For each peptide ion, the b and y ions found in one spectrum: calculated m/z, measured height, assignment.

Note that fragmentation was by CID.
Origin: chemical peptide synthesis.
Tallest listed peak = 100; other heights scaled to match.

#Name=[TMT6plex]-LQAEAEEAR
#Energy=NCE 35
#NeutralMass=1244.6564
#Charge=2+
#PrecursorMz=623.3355
m/z: 175.12 | I: 3 "y1"
m/z: 246.16 | I: 43 "y2"
m/z: 343.25 | I: 35 "b1"
m/z: 352.66 | I: 2 "y6 2+"
m/z: 375.20 | I: 43 "y3"
m/z: 471.31 | I: 35 "b2"
m/z: 504.24 | I: 5 "y4"
m/z: 542.35 | I: 22 "b3"
m/z: 575.28 | I: 65 "y5"
m/z: 671.39 | I: 79 "b4"
m/z: 704.32 | I: 13 "y6"
m/z: 742.43 | I: 38 "b5"
m/z: 775.36 | I: 35 "y7"
m/z: 871.47 | I: 91 "b6"
m/z: 903.42 | I: 57 "y8"
m/z: 1000.51 | I: 100 "b7"
m/z: 1071.55 | I: 40 "b8"

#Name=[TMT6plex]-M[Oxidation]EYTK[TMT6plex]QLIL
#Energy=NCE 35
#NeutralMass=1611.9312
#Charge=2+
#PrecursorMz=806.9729
m/z: 377.21 | I: 3 "b1"
m/z: 506.25 | I: 7 "b2"
m/z: 564.31 | I: 8 "b5 2+"
m/z: 628.34 | I: 24 "b6 2+"
m/z: 669.31 | I: 3 "b3"
m/z: 684.88 | I: 99 "b7 2+"
m/z: 741.43 | I: 100 "b8 2+"
m/z: 770.36 | I: 4 "b4"
m/z: 843.59 | I: 5 "y5"
m/z: 944.63 | I: 6 "y6"
m/z: 1107.70 | I: 10 "y7"
m/z: 1127.62 | I: 2 "b5"
m/z: 1236.74 | I: 7 "y8"

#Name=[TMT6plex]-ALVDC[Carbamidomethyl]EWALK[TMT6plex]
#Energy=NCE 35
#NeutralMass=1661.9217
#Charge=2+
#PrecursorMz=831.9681
m/z: 301.21 | I: 18 "b1"
m/z: 376.28 | I: 29 "y1"
m/z: 414.29 | I: 29 "b2"
m/z: 489.36 | I: 20 "y2"
m/z: 513.36 | I: 22 "b3"
m/z: 560.40 | I: 26 "y3"
m/z: 628.39 | I: 100 "b4"
m/z: 746.48 | I: 33 "y4"
m/z: 788.42 | I: 8 "b5"
m/z: 875.52 | I: 7 "y5"
m/z: 917.46 | I: 32 "b6"
m/z: 1035.55 | I: 83 "y6"
m/z: 1103.54 | I: 16 "b7"
m/z: 1150.58 | I: 41 "y7"
m/z: 1174.58 | I: 25 "b8"
m/z: 1249.64 | I: 25 "y8"
m/z: 1287.66 | I: 26 "b9"
m/z: 1362.73 | I: 15 "y9"

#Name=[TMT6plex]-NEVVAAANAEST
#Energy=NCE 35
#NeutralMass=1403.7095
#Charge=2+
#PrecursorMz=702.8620
m/z: 407.18 | I: 21 "y4"
m/z: 473.26 | I: 7 "b2"
m/z: 521.22 | I: 29 "y5"
m/z: 572.32 | I: 36 "b3"
m/z: 592.26 | I: 43 "y6"
m/z: 663.29 | I: 21 "y7"
m/z: 671.39 | I: 100 "b4"
m/z: 734.33 | I: 36 "y8"
m/z: 742.43 | I: 50 "b5"
m/z: 813.47 | I: 79 "b6"
m/z: 833.40 | I: 29 "y9"
m/z: 884.50 | I: 79 "b7"
m/z: 998.55 | I: 29 "b8"
m/z: 1069.58 | I: 29 "b9"
m/z: 1198.63 | I: 21 "b10"

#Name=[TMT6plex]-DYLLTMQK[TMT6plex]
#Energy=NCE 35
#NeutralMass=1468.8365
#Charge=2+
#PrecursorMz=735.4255
m/z: 345.20 | I: 36 "b1"
m/z: 376.28 | I: 32 "y1"
m/z: 504.33 | I: 31 "y2"
m/z: 508.26 | I: 48 "b2"
m/z: 563.33 | I: 3 "y7 2+"
m/z: 621.34 | I: 100 "b3"
m/z: 635.37 | I: 45 "y3"
m/z: 835.48 | I: 30 "b5"
m/z: 849.51 | I: 63 "y5"
m/z: 962.59 | I: 29 "y6"
m/z: 966.52 | I: 12 "b6"
m/z: 1094.58 | I: 16 "b7"
m/z: 1125.65 | I: 35 "y7"

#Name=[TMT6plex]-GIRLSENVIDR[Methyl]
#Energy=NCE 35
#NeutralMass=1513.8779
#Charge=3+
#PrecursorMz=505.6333
m/z: 189.13 | I: 16 "y1"
m/z: 278.69 | I: 5 "b3 2+"
m/z: 287.19 | I: 1 "b1"
m/z: 304.16 | I: 2 "y2"
m/z: 315.68 | I: 1 "y5 2+"
m/z: 378.75 | I: 3 "b5 2+"
m/z: 380.20 | I: 1 "y6 2+"
m/z: 400.28 | I: 3 "b2"
m/z: 417.25 | I: 8 "y3"
m/z: 423.72 | I: 4 "y7 2+"
m/z: 443.27 | I: 6 "b6 2+"
m/z: 480.26 | I: 1 "y8 2+"
m/z: 500.29 | I: 7 "b7 2+"
m/z: 516.31 | I: 4 "y4"
m/z: 549.83 | I: 11 "b8 2+"
m/z: 558.31 | I: 2 "y9 2+"
m/z: 606.37 | I: 13 "b9 2+"
m/z: 614.85 | I: 3 "y10 2+"
m/z: 630.36 | I: 9 "y5"
m/z: 663.88 | I: 100 "b10 2+"
m/z: 759.40 | I: 1 "y6"
m/z: 846.43 | I: 2 "y7"
m/z: 959.52 | I: 1 "y8"

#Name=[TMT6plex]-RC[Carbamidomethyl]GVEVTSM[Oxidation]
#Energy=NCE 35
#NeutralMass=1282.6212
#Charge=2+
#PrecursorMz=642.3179
m/z: 253.09 | I: 14 "y2"
m/z: 351.70 | I: 4 "b4 2+"
m/z: 354.13 | I: 4 "y3"
m/z: 386.27 | I: 6 "b1"
m/z: 416.22 | I: 50 "b5 2+"
m/z: 453.20 | I: 2 "y4"
m/z: 465.76 | I: 21 "b6 2+"
m/z: 516.28 | I: 43 "b7 2+"
m/z: 546.30 | I: 9 "b2"
m/z: 559.79 | I: 100 "b8 2+"
m/z: 582.24 | I: 5 "y5"
m/z: 603.32 | I: 4 "b3"
m/z: 702.39 | I: 7 "b4"
m/z: 738.33 | I: 2 "y7"
m/z: 831.43 | I: 13 "b5"
m/z: 898.36 | I: 2 "y8"
m/z: 930.50 | I: 20 "b6"
m/z: 1031.55 | I: 12 "b7"
m/z: 1118.58 | I: 10 "b8"

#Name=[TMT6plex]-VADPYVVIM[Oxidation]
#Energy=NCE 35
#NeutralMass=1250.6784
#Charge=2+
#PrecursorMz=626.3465
m/z: 279.14 | I: 49 "y2"
m/z: 378.21 | I: 35 "y3"
m/z: 477.27 | I: 6 "y4"
m/z: 515.30 | I: 3 "b3"
m/z: 737.39 | I: 1 "y6"
m/z: 775.42 | I: 8 "b5"
m/z: 874.49 | I: 72 "b6"
m/z: 973.56 | I: 100 "b7"
m/z: 1086.64 | I: 48 "b8"

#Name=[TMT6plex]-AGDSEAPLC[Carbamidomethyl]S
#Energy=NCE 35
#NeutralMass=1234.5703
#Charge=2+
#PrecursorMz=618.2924
m/z: 266.08 | I: 9 "y2"
m/z: 476.22 | I: 60 "y4"
m/z: 547.25 | I: 7 "y5"
m/z: 560.29 | I: 1 "b4"
m/z: 689.33 | I: 9 "b5"
m/z: 760.37 | I: 100 "b6"
m/z: 970.50 | I: 20 "b8"

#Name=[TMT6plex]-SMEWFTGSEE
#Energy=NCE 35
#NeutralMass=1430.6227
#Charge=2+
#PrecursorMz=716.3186
m/z: 277.10 | I: 8 "y2"
m/z: 317.20 | I: 1 "b1"
m/z: 364.14 | I: 6 "y3"
m/z: 421.16 | I: 14 "y4"
m/z: 448.24 | I: 3 "b2"
m/z: 522.20 | I: 71 "y5"
m/z: 577.29 | I: 20 "b3"
m/z: 669.27 | I: 34 "y6"
m/z: 763.36 | I: 42 "b4"
m/z: 855.35 | I: 11 "y7"
m/z: 910.43 | I: 100 "b5"
m/z: 984.39 | I: 3 "y8"
m/z: 1011.48 | I: 40 "b6"
m/z: 1068.50 | I: 24 "b7"
m/z: 1155.53 | I: 30 "b8"
m/z: 1284.58 | I: 9 "b9"

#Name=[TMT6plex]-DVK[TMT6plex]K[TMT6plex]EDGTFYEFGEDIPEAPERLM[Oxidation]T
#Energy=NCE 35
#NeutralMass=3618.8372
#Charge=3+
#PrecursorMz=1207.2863
m/z: 530.26 | I: 5 "y9 2+"
m/z: 536.29 | I: 1 "y4"
m/z: 579.89 | I: 2 "b4 2+"
m/z: 644.32 | I: 3 "y11 2+"
m/z: 701.93 | I: 97 "b6 2+"
m/z: 730.44 | I: 1 "b7 2+"
m/z: 762.38 | I: 5 "y6"
m/z: 780.96 | I: 2 "b8 2+"
m/z: 801.52 | I: 2 "b3"
m/z: 833.42 | I: 10 "y7"
m/z: 854.50 | I: 6 "b9 2+"
m/z: 936.03 | I: 9 "b10 2+"
m/z: 962.46 | I: 1 "y8"
m/z: 1000.55 | I: 29 "b11 2+"
m/z: 1059.51 | I: 33 "y9"
m/z: 1074.09 | I: 9 "b12 2+"
m/z: 1080.99 | I: 5 "y18 2+"
m/z: 1102.60 | I: 4 "b13 2+"
m/z: 1109.50 | I: 14 "y19 2+"
m/z: 1158.78 | I: 3 "b4"
m/z: 1167.02 | I: 10 "y20 2+"
m/z: 1172.60 | I: 30 "y10"
m/z: 1224.63 | I: 100 "b15 2+"
m/z: 1281.17 | I: 48 "b16 2+"
m/z: 1287.82 | I: 5 "b5"
m/z: 1329.70 | I: 2 "b17 2+"
m/z: 1394.22 | I: 18 "b18 2+"
m/z: 1402.85 | I: 13 "b6"
m/z: 1410.17 | I: 3 "y22 2+"
m/z: 1416.67 | I: 2 "y12"
m/z: 1429.74 | I: 11 "b19 2+"
m/z: 1473.69 | I: 4 "y13"
m/z: 1542.79 | I: 3 "b21 2+"
m/z: 1560.92 | I: 1 "b8"
m/z: 1620.76 | I: 5 "y14"
m/z: 1638.33 | I: 1 "y24 2+"
m/z: 1749.80 | I: 1 "y15"
m/z: 1912.86 | I: 1 "y16"

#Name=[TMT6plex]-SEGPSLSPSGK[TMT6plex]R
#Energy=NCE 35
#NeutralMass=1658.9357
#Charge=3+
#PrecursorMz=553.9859
m/z: 175.12 | I: 6 "y1"
m/z: 295.20 | I: 2 "y3 2+"
m/z: 317.20 | I: 9 "b1"
m/z: 338.72 | I: 1 "y4 2+"
m/z: 387.25 | I: 21 "y5 2+"
m/z: 430.76 | I: 14 "y6 2+"
m/z: 446.24 | I: 35 "b2"
m/z: 487.30 | I: 8 "y7 2+"
m/z: 503.27 | I: 19 "b3"
m/z: 530.82 | I: 6 "y8 2+"
m/z: 532.38 | I: 40 "y2"
m/z: 579.35 | I: 15 "y9 2+"
m/z: 589.40 | I: 1 "y3"
m/z: 600.32 | I: 3 "b4"
m/z: 607.86 | I: 100 "y10 2+"
m/z: 672.38 | I: 29 "y11 2+"
m/z: 676.43 | I: 3 "y4"
m/z: 687.35 | I: 24 "b5"
m/z: 743.42 | I: 63 "b11 2+"
m/z: 773.48 | I: 19 "y5"
m/z: 800.44 | I: 17 "b6"
m/z: 860.52 | I: 7 "y6"
m/z: 887.47 | I: 23 "b7"
m/z: 973.60 | I: 2 "y7"
m/z: 1060.63 | I: 2 "y8"

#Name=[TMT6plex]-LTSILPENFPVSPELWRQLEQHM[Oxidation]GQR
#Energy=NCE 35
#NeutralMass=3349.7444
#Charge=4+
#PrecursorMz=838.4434
m/z: 531.33 | I: 2 "b3"
m/z: 637.65 | I: 2 "y15 3+"
m/z: 644.42 | I: 10 "b4"
m/z: 703.02 | I: 35 "y17 3+"
m/z: 752.04 | I: 6 "y18 3+"
m/z: 757.50 | I: 48 "b5"
m/z: 790.06 | I: 4 "y19 3+"
m/z: 865.42 | I: 68 "y21 3+"
m/z: 912.45 | I: 9 "y14 2+"
m/z: 955.97 | I: 8 "y15 2+"
m/z: 983.60 | I: 4 "b7"
m/z: 1005.50 | I: 5 "y16 2+"
m/z: 1054.03 | I: 100 "y17 2+"
m/z: 1097.64 | I: 4 "b8"
m/z: 1127.56 | I: 10 "y18 2+"
m/z: 1184.58 | I: 9 "y19 2+"
m/z: 1244.71 | I: 8 "b9"
m/z: 1249.11 | I: 2 "y20 2+"
m/z: 1290.21 | I: 2 "b20 2+"
m/z: 1297.63 | I: 10 "y21 2+"
m/z: 1298.64 | I: 4 "y10"

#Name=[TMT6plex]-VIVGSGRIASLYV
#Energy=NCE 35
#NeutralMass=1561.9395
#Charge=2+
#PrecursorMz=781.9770
m/z: 281.15 | I: 2 "y2"
m/z: 329.24 | I: 22 "b1"
m/z: 442.32 | I: 22 "b2"
m/z: 449.79 | I: 5 "b7 2+"
m/z: 506.33 | I: 2 "b8 2+"
m/z: 541.39 | I: 18 "b3"
m/z: 585.36 | I: 12 "b10 2+"
m/z: 598.41 | I: 10 "b4"
m/z: 617.86 | I: 2 "y12 2+"
m/z: 641.91 | I: 35 "b11 2+"
m/z: 665.39 | I: 10 "y6"
m/z: 685.44 | I: 15 "b5"
m/z: 723.44 | I: 100 "b12 2+"
m/z: 742.47 | I: 5 "b6"
m/z: 821.49 | I: 2 "y7"
m/z: 878.51 | I: 5 "y8"
m/z: 965.54 | I: 5 "y9"
m/z: 1022.56 | I: 35 "y10"
m/z: 1121.63 | I: 30 "y11"
m/z: 1169.72 | I: 2 "b10"
m/z: 1234.72 | I: 38 "y12"
m/z: 1282.80 | I: 5 "b11"